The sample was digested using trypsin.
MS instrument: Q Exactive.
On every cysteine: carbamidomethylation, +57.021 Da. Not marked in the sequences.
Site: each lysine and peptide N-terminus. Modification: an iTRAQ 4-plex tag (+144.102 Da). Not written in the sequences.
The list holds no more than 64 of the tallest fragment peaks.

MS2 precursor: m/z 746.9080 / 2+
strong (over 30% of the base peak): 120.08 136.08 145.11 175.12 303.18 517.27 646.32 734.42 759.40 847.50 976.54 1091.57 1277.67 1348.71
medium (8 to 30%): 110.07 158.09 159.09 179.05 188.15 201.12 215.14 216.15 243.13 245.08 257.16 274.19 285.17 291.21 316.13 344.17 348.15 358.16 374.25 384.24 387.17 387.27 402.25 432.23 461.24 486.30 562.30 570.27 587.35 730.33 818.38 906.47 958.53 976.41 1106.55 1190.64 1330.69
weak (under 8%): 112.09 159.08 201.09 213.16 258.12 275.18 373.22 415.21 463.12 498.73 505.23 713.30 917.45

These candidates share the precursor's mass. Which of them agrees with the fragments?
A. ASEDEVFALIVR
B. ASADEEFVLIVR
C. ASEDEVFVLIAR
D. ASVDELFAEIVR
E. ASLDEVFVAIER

The peptide is ASVDELFAEIVR (D). b and y ions matched: 8 for A, 8 for B, 5 for C, 18 for D and 9 for E.

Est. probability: 99%
Assigned peaks:
mz,ion
175.12,y1
274.19,y2
387.27,y3
587.35,y5
734.42,y6
847.50,y7
976.54,y8
1091.57,y9
1190.64,y10
1277.67,y11
216.15,b1
303.18,b2
402.25,b3
517.27,b4
646.32,b5
759.40,b6
906.47,b7
1106.55,b9
158.09,y1-NH3
257.16,y2-NH3
958.53,y8-H2O
285.17,b2-H2O
384.24,b3-H2O
188.15,a1
275.18,a2
374.25,a3
201.09,int. AE
213.16,int. IV
215.14,int. EL-CO
243.13,int. EL
245.08,int. DE
348.15,int. FAE
358.16,int. DEL
461.24,int. ELFA
505.23,int. DELF
112.09,imm R-NH3
120.08,imm F
145.11,tag ion